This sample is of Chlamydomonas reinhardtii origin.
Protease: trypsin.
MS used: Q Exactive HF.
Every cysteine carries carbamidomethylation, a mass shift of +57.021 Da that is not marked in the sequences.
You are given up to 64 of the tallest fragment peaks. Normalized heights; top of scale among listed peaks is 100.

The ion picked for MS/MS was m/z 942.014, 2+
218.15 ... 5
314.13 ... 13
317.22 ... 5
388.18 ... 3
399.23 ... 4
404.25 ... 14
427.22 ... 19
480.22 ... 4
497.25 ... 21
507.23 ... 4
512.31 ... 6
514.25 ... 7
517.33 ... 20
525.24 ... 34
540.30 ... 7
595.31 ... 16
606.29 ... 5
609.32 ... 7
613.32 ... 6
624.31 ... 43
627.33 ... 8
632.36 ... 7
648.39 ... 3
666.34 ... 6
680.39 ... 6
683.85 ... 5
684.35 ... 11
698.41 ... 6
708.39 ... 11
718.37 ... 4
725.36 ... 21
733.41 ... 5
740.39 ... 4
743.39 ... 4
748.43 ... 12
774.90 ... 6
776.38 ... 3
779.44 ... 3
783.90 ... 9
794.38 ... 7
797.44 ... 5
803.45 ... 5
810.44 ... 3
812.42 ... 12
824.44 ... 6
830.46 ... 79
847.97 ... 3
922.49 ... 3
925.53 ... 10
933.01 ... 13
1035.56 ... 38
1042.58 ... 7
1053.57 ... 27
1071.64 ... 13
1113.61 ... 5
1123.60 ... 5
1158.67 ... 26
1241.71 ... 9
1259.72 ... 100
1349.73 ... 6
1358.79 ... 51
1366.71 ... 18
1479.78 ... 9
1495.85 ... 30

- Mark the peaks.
  y2 (218.15); y3 (317.22); y4 (404.25); y5 (517.33); y6 (632.36); y7 (733.41); y8 (830.46); y10 (1071.64); y11 (1158.67); y12 (1259.72); y13 (1358.79); y14 (1495.85); y14++ (748.43); y16++ (847.97); b4 (388.18); b5 (525.24); b6 (624.31); b10 (1053.57); b13++ (683.85); b14 (1479.78); b14++ (740.39); b15++ (783.90); y9-H2O (925.53); y12-H2O (1241.71); y15-H2O++ (803.45); b5-H2O (507.23); b6-H2O (606.29); b8-H2O (794.38); b10-H2O (1035.56); b15-H2O++ (774.90); b16-H2O++ (824.44); a5 (497.25); prec-H2O++ (933.01); internal PTD (314.13); internal LPTD (427.22); internal PTDLS (514.25); internal PTDLSV (613.32)

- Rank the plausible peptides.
  STAQHVTSKLPTDLSVAK
Reliability: 0.99
Alternative assignments: none

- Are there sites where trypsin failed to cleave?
  Yes: after K9 (1 in all).

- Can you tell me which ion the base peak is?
  m/z 1259.72 = y12; the last 12 residues (TSKLPTDLSVAK), charge 1+.